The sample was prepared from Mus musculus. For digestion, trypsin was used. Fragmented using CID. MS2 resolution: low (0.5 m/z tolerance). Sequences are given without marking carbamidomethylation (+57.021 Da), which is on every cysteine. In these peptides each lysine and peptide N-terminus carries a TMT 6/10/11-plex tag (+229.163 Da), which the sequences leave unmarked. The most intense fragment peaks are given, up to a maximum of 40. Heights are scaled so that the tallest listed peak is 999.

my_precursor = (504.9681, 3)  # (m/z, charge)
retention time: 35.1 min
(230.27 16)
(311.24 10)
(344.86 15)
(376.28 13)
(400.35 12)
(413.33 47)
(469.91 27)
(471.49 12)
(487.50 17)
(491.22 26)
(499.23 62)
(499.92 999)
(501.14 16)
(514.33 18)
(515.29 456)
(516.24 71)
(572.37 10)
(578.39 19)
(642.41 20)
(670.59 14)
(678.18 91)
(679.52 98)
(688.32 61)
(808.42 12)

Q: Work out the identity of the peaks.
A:
688.32 y(4)+
499.92 y(7)++ +GPR
515.29 b(3)+ +GLD
413.33 b(6)++ +GPR
499.23 prec-H2O+++
516.24 b(3)+ isotope

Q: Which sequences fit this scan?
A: {"GLDGPRPSQK": "99%"}

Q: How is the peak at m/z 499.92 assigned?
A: That peak, m/z 499.92, is y(7)++: the last 7 residues (GPRPSQK), charge 2+.